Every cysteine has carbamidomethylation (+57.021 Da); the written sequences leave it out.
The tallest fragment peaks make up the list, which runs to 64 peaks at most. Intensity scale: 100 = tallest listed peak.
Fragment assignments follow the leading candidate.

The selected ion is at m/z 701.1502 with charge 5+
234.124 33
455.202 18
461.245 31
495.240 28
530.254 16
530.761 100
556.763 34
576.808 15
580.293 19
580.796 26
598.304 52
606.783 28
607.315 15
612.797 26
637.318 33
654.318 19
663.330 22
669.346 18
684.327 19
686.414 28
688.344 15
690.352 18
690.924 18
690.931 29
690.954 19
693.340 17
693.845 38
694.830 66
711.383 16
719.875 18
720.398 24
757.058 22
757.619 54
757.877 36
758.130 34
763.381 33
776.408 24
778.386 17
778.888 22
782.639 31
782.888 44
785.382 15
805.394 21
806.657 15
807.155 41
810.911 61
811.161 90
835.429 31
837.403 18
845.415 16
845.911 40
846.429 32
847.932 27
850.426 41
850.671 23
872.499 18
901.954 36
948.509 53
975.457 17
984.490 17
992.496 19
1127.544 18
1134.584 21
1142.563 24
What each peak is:
- 234.124: a2
- 461.245: y5
- 495.240: y9²⁺
- 530.254: y15³⁺
- 530.761: y10²⁺
- 580.293: y11²⁺
- 580.796: y11²⁺+i
- 598.304: y6
- 637.318: y12²⁺
- 694.830: y13²⁺
- 711.383: y7
- 845.415: y16²⁺
- 850.426: b14²⁺
- 901.954: y17²⁺
- 992.496: b17-NH3²⁺
- 1142.563: y11-NH3
Proposed peptides: {"NFITPFDREDIHTLITSIDNVADYLHGAASR": 0.90}
Elemental formula: C155H237N43O50
Calculated mass: 3500.7324 Da
Precursor mass error: -5.1 ppm
Backbone bonds with an ion: 11 of 30
Neutral mass: 3500.715 Da
Order taken from the database: N1-L14, S17-I18, D23-Y24, G27-R31

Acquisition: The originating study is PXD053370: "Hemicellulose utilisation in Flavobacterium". Sample origin: Flavobacterium sp. F52. Proteins were digested with trypsin. Which instrument? Orbitrap Fusion.